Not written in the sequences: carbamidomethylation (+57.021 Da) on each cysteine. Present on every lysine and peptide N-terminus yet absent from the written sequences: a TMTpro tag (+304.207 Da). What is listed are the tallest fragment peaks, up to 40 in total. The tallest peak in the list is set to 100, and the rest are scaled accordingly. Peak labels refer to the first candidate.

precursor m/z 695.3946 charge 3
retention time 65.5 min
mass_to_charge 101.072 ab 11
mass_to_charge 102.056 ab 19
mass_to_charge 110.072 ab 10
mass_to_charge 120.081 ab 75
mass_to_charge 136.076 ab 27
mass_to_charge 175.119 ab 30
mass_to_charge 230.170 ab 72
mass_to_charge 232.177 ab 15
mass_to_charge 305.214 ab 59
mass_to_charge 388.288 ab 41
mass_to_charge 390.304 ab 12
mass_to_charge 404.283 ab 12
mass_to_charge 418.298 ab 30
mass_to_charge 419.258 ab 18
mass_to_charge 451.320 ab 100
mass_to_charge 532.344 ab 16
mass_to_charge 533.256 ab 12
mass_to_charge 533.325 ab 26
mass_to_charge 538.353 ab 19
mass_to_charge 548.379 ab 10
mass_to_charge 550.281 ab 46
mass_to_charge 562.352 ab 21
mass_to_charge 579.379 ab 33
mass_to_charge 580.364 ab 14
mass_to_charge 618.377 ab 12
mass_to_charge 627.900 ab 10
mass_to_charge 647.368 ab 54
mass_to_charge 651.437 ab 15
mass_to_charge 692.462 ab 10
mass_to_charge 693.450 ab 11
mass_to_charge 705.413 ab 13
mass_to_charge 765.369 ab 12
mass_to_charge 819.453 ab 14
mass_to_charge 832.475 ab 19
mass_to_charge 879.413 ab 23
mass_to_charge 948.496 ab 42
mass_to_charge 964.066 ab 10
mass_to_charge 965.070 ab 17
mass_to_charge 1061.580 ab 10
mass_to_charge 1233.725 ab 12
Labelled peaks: 451.32 = y1 +K, 579.38 = y2 +Q, 692.46 = y3 +L, 418.30 = b1 +I, 618.38 = b3 +EA, 705.41 = b4 +S, 819.45 = b6 +GG, 948.50 = b7 +E, 1061.58 = b8 +L, 562.35 = y2-NH3, 390.30 = a1, 101.07 = Imm-Q, 102.06 = Imm-E, 305.21 = cleaved tag
Likeliest peptide: IEASGGELTETLQK [near certain]
Mods: only the fixed ones
Formula: C78[13C]14H156N18[15N]4O31
Monoisotopic mass: 2083.1658 Da
Bonds covered: 9 of 13
Residues whose order the peaks leave open: E2-A3, T9-T11

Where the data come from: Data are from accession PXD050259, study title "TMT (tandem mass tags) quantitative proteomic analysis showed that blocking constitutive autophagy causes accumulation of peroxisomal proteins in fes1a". The specimen is from Arabidopsis thaliana. Sample conditions: material: seedlings; medium: MS solid medium. The protease used was trypsin. The fragmentation method was HCD, and the measurements were made on Q Exactive HF.